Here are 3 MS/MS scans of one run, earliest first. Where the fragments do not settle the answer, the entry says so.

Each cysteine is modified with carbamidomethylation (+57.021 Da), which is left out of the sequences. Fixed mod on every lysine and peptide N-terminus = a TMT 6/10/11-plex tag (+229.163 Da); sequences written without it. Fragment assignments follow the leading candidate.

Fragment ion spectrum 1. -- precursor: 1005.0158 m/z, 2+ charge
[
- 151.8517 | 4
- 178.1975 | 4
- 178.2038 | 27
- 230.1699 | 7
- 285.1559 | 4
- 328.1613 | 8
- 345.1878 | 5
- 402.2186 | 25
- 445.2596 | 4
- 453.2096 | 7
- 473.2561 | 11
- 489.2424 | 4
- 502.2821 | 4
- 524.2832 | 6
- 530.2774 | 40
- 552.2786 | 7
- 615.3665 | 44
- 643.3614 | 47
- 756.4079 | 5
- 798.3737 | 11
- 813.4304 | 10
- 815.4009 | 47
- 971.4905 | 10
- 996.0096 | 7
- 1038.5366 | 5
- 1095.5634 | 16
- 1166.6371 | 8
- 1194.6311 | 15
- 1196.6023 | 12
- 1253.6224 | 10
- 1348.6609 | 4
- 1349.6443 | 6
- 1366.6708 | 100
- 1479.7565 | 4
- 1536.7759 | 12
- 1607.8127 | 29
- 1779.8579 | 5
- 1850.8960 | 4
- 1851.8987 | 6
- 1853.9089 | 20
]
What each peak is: 345.1878 = y3; 489.2424 = y5; 815.4009 = y9; 971.4905 = y11; 1196.6023 = y13; 1253.6224 = y14; 1366.6708 = y15; 1479.7565 = y16; 1536.7759 = y17; 1607.8127 = y18; 402.2186 = b2; 473.2561 = b3; 530.2774 = b4; 643.3614 = b5; 756.4079 = b6; 813.4304 = b7; 1038.5366 = b9; 1095.5634 = b10; 1194.6311 = b11; 328.1613 = y3-NH3; 798.3737 = y9-NH3; 1348.6609 = y15-H2O; 1349.6443 = y15-NH3; 445.2596 = a3; 502.2821 = a4; 615.3665 = a5; 1166.6371 = a11; 996.0096 = precursor-H2O++; 285.1559 = QGV internal; 453.2096 = P[Oxidation]GPQG internal; 552.2786 = P[Oxidation]GPQGV internal; 230.1699 = intact tag
Proposed sequence: GDAGLP[Oxidation]GPQGVP[Oxidation]GGVGSP[Oxidation]GR (75%)

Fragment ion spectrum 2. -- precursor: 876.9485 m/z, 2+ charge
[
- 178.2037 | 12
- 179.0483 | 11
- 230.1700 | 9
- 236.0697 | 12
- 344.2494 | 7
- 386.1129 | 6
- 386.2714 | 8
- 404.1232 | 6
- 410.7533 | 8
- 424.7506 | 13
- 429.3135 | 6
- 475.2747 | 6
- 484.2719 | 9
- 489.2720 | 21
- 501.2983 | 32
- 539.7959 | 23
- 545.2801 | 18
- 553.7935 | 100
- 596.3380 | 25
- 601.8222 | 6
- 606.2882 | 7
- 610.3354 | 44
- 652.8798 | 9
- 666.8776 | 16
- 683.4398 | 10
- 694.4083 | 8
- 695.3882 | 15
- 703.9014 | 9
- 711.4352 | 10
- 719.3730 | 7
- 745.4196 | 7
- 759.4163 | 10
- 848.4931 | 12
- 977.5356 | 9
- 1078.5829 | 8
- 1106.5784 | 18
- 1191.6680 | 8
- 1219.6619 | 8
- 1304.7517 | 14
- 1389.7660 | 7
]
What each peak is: 179.0483 = y1; 236.0697 = y2; 386.2714 = b1; 501.2983 = b2; 711.4352 = b4; 848.4931 = b5; 977.5356 = b6; 489.2720 = b6++; 1106.5784 = b7; 553.7935 = b7++; 1219.6619 = b8; 610.3354 = b8++; 666.8776 = b9++; 1389.7660 = b10; 695.3882 = b10++; 759.4163 = b11++; 404.1232 = y4-NH3; 484.2719 = b2-NH3; 694.4083 = b4-NH3; 545.2801 = b7-NH3++; 601.8222 = b8-NH3++; 683.4398 = a4; 1078.5829 = a7; 1191.6680 = a8; 606.2882 = PLHEE internal; 719.3730 = PLHEEL internal; 230.1700 = intact tag
Proposed sequence: RDPLHEELLGQGC (99%)
Molecular formula: C71[13C]4H122N21[15N]O24S
Precursor error: -0.2 ppm
Share of listed intensity explained: 75%
Bond coverage: 11 of 12

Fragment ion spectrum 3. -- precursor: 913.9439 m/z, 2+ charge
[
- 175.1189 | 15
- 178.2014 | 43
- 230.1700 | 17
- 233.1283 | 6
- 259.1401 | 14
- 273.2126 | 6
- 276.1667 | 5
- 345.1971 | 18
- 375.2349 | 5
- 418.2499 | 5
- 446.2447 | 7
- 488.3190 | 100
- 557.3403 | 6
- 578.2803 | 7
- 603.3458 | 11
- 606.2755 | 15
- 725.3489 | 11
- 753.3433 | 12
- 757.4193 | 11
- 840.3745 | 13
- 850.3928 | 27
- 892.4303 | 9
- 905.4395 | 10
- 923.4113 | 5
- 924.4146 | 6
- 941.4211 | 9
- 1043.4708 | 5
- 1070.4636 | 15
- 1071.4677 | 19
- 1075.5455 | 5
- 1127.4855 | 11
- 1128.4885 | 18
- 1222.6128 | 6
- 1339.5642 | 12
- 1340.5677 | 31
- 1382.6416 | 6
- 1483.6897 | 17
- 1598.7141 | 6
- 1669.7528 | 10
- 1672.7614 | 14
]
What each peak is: 175.1189 = y1; 276.1667 = y2; 375.2349 = y3; 488.3190 = y4; 603.3458 = y5; 757.4193 = y7; 345.1971 = b1; 446.2447 = b2; 606.2755 = b3; 753.3433 = b4; 840.3745 = b5; 941.4211 = b6; 1070.4636 = b7; 1127.4855 = b8; 1339.5642 = b10; 259.1401 = y2-NH3; 923.4113 = b6-H2O; 418.2499 = a2; 578.2803 = a3; 725.3489 = a4; 230.1700 = intact tag; 924.4146 = b6-H2O isotope; 1071.4677 = b7 isotope
Proposed sequence: DTCFSTEGPN[Deamidated]LVTR (99%)
Molecular formula: C74[13C]4H124N19[15N]O28S
Precursor error: +0.7 ppm
Share of listed intensity explained: 60%
Bond coverage: 13 of 13

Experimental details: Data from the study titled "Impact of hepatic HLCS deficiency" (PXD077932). This sample is of Mus musculus origin. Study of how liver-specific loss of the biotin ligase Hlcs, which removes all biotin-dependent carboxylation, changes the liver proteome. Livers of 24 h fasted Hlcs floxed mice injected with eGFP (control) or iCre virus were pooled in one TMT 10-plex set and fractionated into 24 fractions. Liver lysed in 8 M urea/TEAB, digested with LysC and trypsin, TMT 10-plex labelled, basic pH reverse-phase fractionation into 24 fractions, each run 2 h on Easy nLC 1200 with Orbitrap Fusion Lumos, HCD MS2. Cleaved with trypsin. Spectra were recorded on Orbitrap Fusion Lumos using HCD fragmentation.